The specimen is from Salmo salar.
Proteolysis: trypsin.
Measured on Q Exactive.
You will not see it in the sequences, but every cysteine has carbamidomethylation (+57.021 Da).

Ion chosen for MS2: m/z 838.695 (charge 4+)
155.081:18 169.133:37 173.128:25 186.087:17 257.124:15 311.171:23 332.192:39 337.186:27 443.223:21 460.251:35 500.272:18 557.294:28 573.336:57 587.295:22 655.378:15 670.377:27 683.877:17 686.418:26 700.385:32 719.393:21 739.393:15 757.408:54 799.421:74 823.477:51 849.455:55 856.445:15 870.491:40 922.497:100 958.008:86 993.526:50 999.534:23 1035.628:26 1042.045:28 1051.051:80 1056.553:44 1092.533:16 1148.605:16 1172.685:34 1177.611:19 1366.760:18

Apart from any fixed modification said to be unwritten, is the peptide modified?
Negative.

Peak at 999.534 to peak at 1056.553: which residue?
It works out to 57.019, which fits glycine (G) (residue mass 57.021).

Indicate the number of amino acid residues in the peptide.
A total of 31 residues.

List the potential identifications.
1) SLKEELGIEGPVNAAFVCAGHHIVHIIQGQK | very high

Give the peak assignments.
155.081 = internal GP, 173.128 = a2, 186.087 = internal NA, 257.124 = internal NAA, 311.171 = internal PVN, 332.192 = y3, 443.223 = y4-NH3, 460.251 = y4, 500.272 = b9^2, 573.336 = y5, 655.378 = y11^2, 686.418 = y6, 700.385 = b6, 739.393 = b7-H2O, 757.408 = b7, 799.421 = y14^2, 823.477 = y7, 870.491 = b8, 922.497 = y16^2, 958.008 = y17^2, 993.526 = y18^2, 999.534 = b9, 1035.628 = y9, 1042.045 = y19-NH3^2, 1056.553 = b10, 1148.605 = y21^2, 1172.685 = y10, 1366.760 = y12

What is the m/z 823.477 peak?
For m/z 823.477, the assignment is y7: the last 7 residues (HIIQGQK), charge 1+.

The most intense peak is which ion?
m/z 922.497 = y16^2; the last 16 residues (FVCAGHHIVHIIQGQK), charge 2+.